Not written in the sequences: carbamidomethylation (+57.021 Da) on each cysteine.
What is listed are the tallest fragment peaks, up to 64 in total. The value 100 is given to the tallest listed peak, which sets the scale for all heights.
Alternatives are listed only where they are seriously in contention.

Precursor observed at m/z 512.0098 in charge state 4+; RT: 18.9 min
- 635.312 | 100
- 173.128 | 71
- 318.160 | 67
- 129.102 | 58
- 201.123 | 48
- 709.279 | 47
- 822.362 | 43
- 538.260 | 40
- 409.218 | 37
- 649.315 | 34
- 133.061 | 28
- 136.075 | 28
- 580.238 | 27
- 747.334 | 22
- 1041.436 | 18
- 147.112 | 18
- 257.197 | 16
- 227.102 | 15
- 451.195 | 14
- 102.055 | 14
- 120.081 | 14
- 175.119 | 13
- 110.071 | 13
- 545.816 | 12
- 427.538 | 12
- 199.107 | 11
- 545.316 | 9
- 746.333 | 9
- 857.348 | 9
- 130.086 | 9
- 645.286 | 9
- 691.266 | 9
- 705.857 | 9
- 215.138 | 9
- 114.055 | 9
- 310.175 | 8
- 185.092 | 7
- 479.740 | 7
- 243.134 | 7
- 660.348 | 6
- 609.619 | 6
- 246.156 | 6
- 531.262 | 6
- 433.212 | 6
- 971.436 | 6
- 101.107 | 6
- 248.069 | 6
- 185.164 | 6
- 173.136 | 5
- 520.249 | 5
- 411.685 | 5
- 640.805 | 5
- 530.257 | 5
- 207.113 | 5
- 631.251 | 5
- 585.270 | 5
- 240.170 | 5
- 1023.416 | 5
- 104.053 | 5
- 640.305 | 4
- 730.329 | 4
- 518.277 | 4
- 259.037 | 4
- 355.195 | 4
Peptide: KKPSPEKEEEDLPEYAR (fairly high, 90%)
Mods: none
Molecular formula: C89H141N23O32
Error: -0.6 ppm
Explained intensity: 47%
Source protein: Nucleobindin-2-like (LOC116300255, A0A6P8IEY0)
Location: 28-44
Assigned peaks:
- y5, 635.312
- y5^2, 318.160
- b2^2, 129.102
- y4, 538.260
- y3, 409.218
- b11^2, 649.315
- imm(Y), 136.075
- b2, 257.197
- internal PE, 227.102
- imm(E), 102.055
- y1, 175.119
- internal PE-28, 199.107
- b12^2, 705.857
- internal PS, 185.092
- y2, 246.156
- b11^3, 433.212
- a1, 101.107
- y4-18, 520.249
- b11-17^2, 640.805
- b2-17, 240.170
- b11-18^2, 640.305
- b9-18^2, 518.277
- internal PEK, 355.195

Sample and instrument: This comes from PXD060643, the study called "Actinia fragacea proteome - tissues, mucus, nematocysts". Species sampled: Actinia fragacea. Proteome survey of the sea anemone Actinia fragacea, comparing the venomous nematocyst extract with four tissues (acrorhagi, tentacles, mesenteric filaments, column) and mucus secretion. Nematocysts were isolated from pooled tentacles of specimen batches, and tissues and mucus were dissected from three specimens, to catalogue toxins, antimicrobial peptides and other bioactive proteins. The peptides come from proteins digested with trypsin. Acquisition instrument: Q Exactive HF.